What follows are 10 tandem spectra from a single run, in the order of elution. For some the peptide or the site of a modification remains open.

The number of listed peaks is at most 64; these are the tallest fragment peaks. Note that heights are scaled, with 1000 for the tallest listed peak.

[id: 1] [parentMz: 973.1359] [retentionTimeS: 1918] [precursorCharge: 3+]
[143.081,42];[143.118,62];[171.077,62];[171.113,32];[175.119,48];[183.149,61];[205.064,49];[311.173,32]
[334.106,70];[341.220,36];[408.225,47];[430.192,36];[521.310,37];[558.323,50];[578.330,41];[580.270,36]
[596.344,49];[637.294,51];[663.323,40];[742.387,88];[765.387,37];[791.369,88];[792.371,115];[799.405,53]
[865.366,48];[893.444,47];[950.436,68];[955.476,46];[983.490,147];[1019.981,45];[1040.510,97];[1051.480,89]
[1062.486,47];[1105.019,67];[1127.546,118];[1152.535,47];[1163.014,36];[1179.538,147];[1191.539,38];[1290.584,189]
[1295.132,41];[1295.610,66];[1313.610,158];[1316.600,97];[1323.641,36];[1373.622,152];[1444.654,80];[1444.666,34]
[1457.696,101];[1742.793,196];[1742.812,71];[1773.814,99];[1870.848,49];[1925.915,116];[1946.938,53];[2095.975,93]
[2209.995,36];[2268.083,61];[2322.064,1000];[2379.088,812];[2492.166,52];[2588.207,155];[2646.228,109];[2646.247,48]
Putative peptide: GLTGPIGP(ox)P(ox)GP(ox)AGAP(ox)GDKGESGPSGP(ox)AGPTGAR [35%] or GLTGPIGP(ox)P(ox)GP(ox)AGAP(ox)GDKGESGPSGPAGP(ox)TGAR [35%]
These differ only in where the modification sits.
Annotation (best match): [(2322.064, "y26"), (2379.088, "y27"), (1313.610, "y15"), (983.490, "y11"), (1127.546, "y13"), (1925.915, "y22"), (1773.814, "b20-NH3"), (1040.510, "y12"), (2095.975, "y24"), (1051.480, "b24-NH3^2+"), (742.387, "y8"), (1105.019, "y25^2+"), (1295.610, "y15-H2O"), (171.077, "int(GP(ox))"), (143.118, "a2"), (799.405, "y9"), (2492.166, "y28"), (596.344, "b7"), (2646.247, "y30"), (175.119, "y1"), (408.225, "b5-H2O"), (1152.535, "y26-H2O^2+"), (1019.981, "y23^2+"), (143.081, "int(GP(ox)-CO)"), (578.330, "b7-H2O"), (1295.132, "y29^2+"), (521.310, "b6-H2O"), (1323.641, "y30^2+"), (430.192, "int(DKGE)"), (311.173, "b4-H2O"), (171.113, "b2")]

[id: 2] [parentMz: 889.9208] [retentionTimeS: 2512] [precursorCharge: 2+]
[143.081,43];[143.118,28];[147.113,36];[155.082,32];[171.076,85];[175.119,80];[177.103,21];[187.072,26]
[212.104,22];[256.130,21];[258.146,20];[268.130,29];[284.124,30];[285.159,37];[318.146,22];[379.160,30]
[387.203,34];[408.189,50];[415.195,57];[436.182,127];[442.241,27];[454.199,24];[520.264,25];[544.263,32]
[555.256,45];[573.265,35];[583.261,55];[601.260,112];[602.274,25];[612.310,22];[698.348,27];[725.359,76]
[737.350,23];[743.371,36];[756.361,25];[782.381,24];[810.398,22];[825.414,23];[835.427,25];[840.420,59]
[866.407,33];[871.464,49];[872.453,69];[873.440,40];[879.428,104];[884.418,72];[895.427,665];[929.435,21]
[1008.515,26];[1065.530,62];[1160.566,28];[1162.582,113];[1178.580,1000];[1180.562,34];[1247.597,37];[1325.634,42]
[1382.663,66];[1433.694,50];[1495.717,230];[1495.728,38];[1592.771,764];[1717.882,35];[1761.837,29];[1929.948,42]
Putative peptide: EGPP(ox)GFP(ox)GLP(ox)GP(ox)P(ox)GPP(ox)GR [70%]
Annotation: [(1178.580, "y12"), (1592.771, "y16"), (895.427, "y9"), (1495.717, "y15"), (436.182, "b5-H2O"), (601.260, "b6"), (171.076, "int(P(ox)G)"), (175.119, "y1"), (725.359, "y7"), (884.418, "b9"), (1382.663, "y14"), (1065.530, "y11"), (415.195, "int(PP(ox)GF)"), (143.081, "int(P(ox)G-CO)"), (573.265, "a6"), (866.407, "b9-H2O"), (155.082, "int(GP)"), (284.124, "b3"), (379.160, "b4-H2O"), (268.130, "int(GPP(ox))"), (442.241, "y4"), (1008.515, "y10"), (187.072, "b2"), (454.199, "b5"), (782.381, "y8"), (318.146, "int(P(ox)GF)"), (612.310, "y6"), (256.130, "a3")]

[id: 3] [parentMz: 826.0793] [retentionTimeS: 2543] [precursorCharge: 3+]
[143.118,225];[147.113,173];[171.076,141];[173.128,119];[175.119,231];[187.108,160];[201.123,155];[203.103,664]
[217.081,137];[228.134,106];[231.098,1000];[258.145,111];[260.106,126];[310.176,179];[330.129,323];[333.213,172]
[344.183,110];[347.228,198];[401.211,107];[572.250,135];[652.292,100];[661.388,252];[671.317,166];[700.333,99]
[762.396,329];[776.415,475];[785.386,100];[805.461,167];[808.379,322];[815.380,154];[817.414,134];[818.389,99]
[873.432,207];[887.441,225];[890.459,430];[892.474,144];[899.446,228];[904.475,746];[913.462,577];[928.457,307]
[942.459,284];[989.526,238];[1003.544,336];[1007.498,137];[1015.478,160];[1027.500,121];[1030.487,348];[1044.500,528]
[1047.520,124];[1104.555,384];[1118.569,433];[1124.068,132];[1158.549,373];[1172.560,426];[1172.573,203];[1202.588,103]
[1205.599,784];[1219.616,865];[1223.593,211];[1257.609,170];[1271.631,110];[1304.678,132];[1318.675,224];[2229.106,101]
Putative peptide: TEIDKPSQMQVTDVQDNSISVK(me) [35%] or TEIDK(me)PSQMQVTDVQDNSISVK [5%]
These differ only in where the modification sits.
Annotation (best match): [(231.098, "b2"), (1219.616, "y11"), (904.475, "y8"), (203.103, "a2"), (776.415, "y7"), (1118.569, "y10"), (1158.549, "b10"), (1030.487, "b9"), (1003.544, "y9"), (661.388, "y6"), (899.446, "b8"), (143.118, "y1-H2O"), (887.441, "y8-NH3"), (1318.675, "y12"), (347.228, "y3"), (1257.609, "b11"), (671.317, "b12-NH3^2+"), (187.108, "int(SV)"), (201.123, "int(VT)"), (217.081, "int(TD)"), (572.250, "int(PSQMQ)"), (260.106, "int(QM)"), (173.128, "int(VT-CO)"), (344.183, "b3"), (228.134, "int(QV)"), (1202.588, "y11-NH3"), (2229.106, "y20-NH3")]

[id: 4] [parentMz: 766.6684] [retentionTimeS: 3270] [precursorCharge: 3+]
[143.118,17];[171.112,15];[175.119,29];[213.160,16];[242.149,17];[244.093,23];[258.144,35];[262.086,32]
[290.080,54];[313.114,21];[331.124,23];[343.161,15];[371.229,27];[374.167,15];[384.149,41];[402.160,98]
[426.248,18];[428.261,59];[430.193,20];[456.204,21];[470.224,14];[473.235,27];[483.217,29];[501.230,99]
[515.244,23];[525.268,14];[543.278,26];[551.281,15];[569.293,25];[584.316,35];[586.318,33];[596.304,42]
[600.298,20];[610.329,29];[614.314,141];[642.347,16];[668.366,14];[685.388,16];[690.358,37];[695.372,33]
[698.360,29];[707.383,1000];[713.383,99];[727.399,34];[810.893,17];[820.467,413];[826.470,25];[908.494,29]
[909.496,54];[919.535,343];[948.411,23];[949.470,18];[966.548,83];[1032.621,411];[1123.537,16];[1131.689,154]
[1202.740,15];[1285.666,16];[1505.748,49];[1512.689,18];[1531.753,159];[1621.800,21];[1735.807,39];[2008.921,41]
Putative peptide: C(cam)ELC(cam)DDGYFGDPLGRN(deam)GPVR [90%]
Mods: carbamidomethylation on C1, carbamidomethylation on C4 and deamidation on N16
Backbone bonds with an ion: 8 of 19
Annotation: [(966.548, "y9"), (428.261, "y4"), (290.080, "b2"), (1505.748, "y14"), (2008.921, "y18"), (1735.807, "y16"), (262.086, "a2"), (175.119, "y1"), (810.893, "y15^2+"), (1285.666, "y12")]

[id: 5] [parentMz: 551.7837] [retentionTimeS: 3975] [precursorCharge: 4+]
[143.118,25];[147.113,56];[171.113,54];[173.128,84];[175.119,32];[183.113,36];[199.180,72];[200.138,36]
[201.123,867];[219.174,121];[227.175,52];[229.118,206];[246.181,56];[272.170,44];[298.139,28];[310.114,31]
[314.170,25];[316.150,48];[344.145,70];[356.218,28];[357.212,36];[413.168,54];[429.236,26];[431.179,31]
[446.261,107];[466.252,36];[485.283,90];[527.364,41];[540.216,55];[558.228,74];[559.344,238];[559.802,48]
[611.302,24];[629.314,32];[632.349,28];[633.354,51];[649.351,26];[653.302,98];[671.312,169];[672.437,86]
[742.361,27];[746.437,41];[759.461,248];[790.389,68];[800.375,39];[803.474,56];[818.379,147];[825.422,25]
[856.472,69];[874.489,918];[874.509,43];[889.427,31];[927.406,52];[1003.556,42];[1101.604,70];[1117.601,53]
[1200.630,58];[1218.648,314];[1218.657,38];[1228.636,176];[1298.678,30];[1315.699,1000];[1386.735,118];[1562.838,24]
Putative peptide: DGHFTLFAPTNEAFEK(me)LPR [85%]
Mods: methylation on K16
Backbone bonds with an ion: 13 of 18
Annotation: [(1315.699, "y11"), (1218.648, "y10"), (671.312, "b6"), (818.379, "b7"), (1386.735, "y12"), (653.302, "b6-H2O"), (558.228, "b5"), (790.389, "a7"), (1200.630, "y10-H2O"), (803.474, "y6"), (540.216, "b5-H2O"), (1117.601, "y9"), (272.170, "y2"), (874.509, "y7"), (1003.556, "y8"), (527.364, "y4"), (800.375, "b7-H2O"), (175.119, "y1"), (889.427, "b8"), (310.114, "b3"), (1298.678, "y11-NH3"), (632.349, "y16^3+"), (649.351, "y11-H2O^2+")]

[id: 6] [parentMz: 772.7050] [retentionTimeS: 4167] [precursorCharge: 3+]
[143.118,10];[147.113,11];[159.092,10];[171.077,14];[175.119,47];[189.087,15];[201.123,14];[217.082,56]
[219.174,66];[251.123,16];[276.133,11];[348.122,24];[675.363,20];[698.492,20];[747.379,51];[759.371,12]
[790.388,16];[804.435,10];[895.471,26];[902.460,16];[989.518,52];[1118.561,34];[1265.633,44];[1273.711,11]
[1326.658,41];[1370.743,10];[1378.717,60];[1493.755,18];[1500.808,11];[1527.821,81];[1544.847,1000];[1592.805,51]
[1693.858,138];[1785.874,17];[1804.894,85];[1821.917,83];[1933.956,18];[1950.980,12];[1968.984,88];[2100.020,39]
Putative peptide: TDMFQTVDLFEGK(me)DMAAVQR [85%]
Mods: methylation on K13
Backbone bonds with an ion: 13 of 19
Annotation: [(1693.858, "y15"), (1968.984, "y17"), (1804.894, "y16-NH3"), (1821.917, "y16"), (1378.717, "y12"), (217.082, "b2"), (989.518, "y9"), (747.379, "y13^2+"), (1592.805, "y14"), (175.119, "y1"), (1265.633, "y11"), (2100.020, "y18"), (1118.561, "y10"), (348.122, "b3"), (675.363, "y6"), (1493.755, "y13"), (790.388, "y7"), (902.460, "y16-H2O^2+"), (189.087, "a2"), (201.123, "int(TV)"), (1950.980, "y17-H2O"), (276.133, "int(FQ)")]

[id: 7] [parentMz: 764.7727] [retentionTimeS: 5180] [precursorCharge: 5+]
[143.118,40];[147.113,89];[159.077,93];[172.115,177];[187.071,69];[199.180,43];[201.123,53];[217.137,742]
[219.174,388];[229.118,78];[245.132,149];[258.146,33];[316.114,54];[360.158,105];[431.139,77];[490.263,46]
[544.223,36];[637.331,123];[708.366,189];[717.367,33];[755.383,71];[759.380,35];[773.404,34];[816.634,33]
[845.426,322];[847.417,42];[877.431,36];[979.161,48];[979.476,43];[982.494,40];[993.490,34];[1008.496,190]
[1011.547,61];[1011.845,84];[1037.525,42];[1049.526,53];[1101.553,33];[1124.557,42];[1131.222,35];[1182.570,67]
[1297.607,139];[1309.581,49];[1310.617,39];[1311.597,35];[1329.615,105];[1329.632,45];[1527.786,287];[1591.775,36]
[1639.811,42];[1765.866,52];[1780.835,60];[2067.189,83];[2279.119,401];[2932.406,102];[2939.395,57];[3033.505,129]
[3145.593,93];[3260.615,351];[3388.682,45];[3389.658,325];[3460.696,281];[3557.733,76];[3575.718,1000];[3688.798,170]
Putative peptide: MLDAEDIVNTARPDEK(me)AIMTYVSSFYHAFSGAQK [60%] or MLDAEDIVNTARPDE(me)KAIMTYVSSFYHAFSGAQK [5%] or MLDAE(me)DIVNTARPDEKAIMTYVSSFYHAFSGAQK [5%] or MLDAEDIVNTARPD(me)EKAIMTYVSSFYHAFSGAQK [5%]
These differ only in where the modification sits.
Annotation (best match): [(3575.718, "y32"), (217.137, "a2"), (2279.119, "y20"), (3260.615, "y29"), (3389.658, "y30"), (845.426, "y8"), (3460.696, "y31"), (1008.496, "y9"), (708.366, "y7"), (3688.798, "y33"), (245.132, "b2"), (637.331, "y6"), (1329.615, "y12"), (360.158, "b3"), (3145.593, "y28"), (159.077, "int(DA-CO)"), (147.113, "y1"), (229.118, "int(LD)"), (431.139, "int(DAED)"), (3557.733, "y32-H2O"), (187.071, "int(DA)"), (1182.570, "b32^3+"), (316.114, "int(DAE)"), (201.123, "int(LD-CO)"), (490.263, "y5"), (1329.632, "b12"), (1591.775, "y14"), (1311.597, "y12-H2O"), (258.146, "y2-NH3"), (717.367, "y19^3+")]

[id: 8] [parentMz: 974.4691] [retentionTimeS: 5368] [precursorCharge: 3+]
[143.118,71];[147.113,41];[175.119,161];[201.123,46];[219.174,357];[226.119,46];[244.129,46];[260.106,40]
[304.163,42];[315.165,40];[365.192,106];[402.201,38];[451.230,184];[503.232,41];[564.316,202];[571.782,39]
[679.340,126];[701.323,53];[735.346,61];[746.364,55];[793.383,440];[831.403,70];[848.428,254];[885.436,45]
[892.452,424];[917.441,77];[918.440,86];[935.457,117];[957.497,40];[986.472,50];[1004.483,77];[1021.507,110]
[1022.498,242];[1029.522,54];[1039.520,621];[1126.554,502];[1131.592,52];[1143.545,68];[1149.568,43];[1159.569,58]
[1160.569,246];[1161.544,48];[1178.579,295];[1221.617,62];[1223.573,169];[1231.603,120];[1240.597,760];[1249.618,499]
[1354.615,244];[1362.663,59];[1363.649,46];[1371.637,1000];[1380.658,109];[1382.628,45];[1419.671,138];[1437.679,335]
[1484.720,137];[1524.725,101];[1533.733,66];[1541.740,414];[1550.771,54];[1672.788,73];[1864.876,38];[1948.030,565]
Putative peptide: QVHPDTGISSK(fo)AMGIMNSFVNDIFER [90%]
Mods: formylation on K11
Backbone bonds with an ion: 20 of 25
Annotation: [(1371.637, "y11"), (1240.597, "y10"), (1039.520, "y8"), (1126.554, "y9"), (1249.618, "b12"), (793.383, "y6"), (892.452, "y7"), (1541.740, "y13"), (1437.679, "b14"), (1178.579, "b11"), (848.428, "b8"), (1160.569, "b11-H2O"), (1354.615, "y11-NH3"), (1022.498, "b10"), (564.316, "y4"), (451.230, "y3"), (1223.573, "y10-NH3"), (175.119, "y1"), (1419.671, "b14-H2O"), (1484.720, "y12"), (679.340, "y5"), (1231.603, "b12-H2O"), (935.457, "b9"), (1021.507, "y8-H2O"), (1380.658, "b13"), (365.192, "b3"), (1524.725, "y13-NH3"), (918.440, "b9-NH3"), (917.441, "b9-H2O"), (1004.483, "b10-H2O"), (1672.788, "y14"), (831.403, "b8-NH3"), (1533.733, "b15-NH3"), (1221.617, "a12"), (735.346, "b7"), (1550.771, "b15"), (1161.544, "b11-NH3"), (201.123, "int(IS)"), (226.119, "y3^2+"), (244.129, "int(SK(fo))"), (304.163, "y2"), (503.232, "b10-NH3^2+"), (315.165, "int(SK(fo)A)"), (260.106, "int(AMG)"), (1864.876, "b18-H2O"), (402.201, "int(SSK(fo)A)")]

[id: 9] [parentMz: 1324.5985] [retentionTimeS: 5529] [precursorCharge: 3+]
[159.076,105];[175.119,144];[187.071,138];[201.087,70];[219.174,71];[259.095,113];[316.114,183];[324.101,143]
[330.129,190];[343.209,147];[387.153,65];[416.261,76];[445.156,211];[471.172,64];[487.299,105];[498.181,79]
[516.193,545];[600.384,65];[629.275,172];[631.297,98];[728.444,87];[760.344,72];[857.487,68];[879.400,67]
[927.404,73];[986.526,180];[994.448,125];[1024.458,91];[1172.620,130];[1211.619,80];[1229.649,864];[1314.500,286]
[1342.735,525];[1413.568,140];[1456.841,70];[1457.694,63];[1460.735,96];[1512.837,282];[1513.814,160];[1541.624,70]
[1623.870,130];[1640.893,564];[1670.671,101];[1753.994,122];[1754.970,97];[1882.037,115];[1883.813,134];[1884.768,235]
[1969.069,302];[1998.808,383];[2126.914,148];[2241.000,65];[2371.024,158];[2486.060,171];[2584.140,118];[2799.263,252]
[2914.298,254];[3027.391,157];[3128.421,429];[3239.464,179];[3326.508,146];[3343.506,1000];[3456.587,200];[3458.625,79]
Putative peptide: DAEEAISQTIDTIVDMIKNN(deam)VEQVC(cam)C(cam)SFEC(cam)QPAR [85%] or DAEEAISQTIDTIVDMIKN(deam)NVEQVC(cam)C(cam)SFEC(cam)QPAR [10%]
These differ only in where the modification sits.
Mods: deamidation on N20, carbamidomethylation on C25, carbamidomethylation on C26 and carbamidomethylation on C30
Backbone bonds with an ion: 23 of 33
Annotation (best match): [(3343.506, "y28"), (516.193, "b5"), (3128.421, "y26"), (1998.808, "y16"), (1314.500, "y10"), (2914.298, "y24"), (2799.263, "y23"), (1884.768, "y15"), (445.156, "b4"), (3456.587, "y29"), (330.129, "int(AEE)"), (316.114, "b3"), (3239.464, "y27-NH3"), (629.275, "b6"), (2486.060, "y20"), (2371.024, "y19"), (3027.391, "y25"), (2126.914, "y17"), (343.209, "y3"), (3326.508, "y28-NH3"), (175.119, "y1"), (1413.568, "y11"), (187.071, "b2"), (994.448, "y8"), (259.095, "int(EE)"), (159.076, "a2"), (1670.671, "y13"), (631.297, "y5"), (498.181, "b5-H2O"), (927.404, "b9-H2O"), (760.344, "y6"), (1541.624, "y12"), (201.087, "int(AE)")]

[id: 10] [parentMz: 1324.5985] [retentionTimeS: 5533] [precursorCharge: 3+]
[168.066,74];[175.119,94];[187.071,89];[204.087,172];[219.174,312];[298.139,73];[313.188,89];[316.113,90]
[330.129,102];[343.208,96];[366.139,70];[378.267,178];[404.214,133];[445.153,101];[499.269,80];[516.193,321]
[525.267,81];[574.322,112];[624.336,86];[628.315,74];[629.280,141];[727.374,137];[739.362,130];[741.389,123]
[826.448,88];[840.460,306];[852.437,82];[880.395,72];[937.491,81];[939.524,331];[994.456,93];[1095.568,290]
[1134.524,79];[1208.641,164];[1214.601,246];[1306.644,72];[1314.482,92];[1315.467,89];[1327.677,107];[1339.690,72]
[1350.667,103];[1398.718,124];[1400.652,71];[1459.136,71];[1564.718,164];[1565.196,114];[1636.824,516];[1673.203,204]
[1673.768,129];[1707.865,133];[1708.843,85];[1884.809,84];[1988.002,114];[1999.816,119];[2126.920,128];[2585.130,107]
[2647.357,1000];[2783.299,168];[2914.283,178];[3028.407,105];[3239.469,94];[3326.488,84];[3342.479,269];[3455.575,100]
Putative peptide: DAEEAISQTIDTIVDMIKNN(deam)VEQVC(cam)C(cam)SFEC(cam)QPAR [35%] or DAEEAISQTIDTIVDMIKN(deam)NVEQVC(cam)C(cam)SFEC(cam)QPAR [35%] or DAEEAISQTIDTIVDMIKNNVEQ(deam)VC(cam)C(cam)SFEC(cam)QPAR [15%]
These differ only in where the modification sits.
Annotation (best match): [(516.193, "b5"), (2914.283, "y24"), (1564.718, "y26^2+"), (629.280, "b6"), (2126.920, "y17"), (2585.130, "y21"), (330.129, "int(AEE)"), (445.153, "b4"), (343.208, "y3"), (175.119, "y1"), (3239.469, "y27-NH3"), (994.456, "y8"), (1314.482, "y10"), (316.113, "b3"), (187.071, "b2"), (3326.488, "y28-NH3"), (1400.652, "b25-H2O^2+")]

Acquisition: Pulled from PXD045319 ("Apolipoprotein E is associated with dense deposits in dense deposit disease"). In terms of species, the sample is from Homo sapiens. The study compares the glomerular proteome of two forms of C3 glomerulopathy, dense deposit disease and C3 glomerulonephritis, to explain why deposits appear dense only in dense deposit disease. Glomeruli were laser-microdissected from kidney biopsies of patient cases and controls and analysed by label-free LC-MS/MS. Recorded for this sample: material: laser-microdissected glomeruli (FFPE kidney biopsy); clinical group: dense deposit disease. Proteins were cut into peptides with trypsin.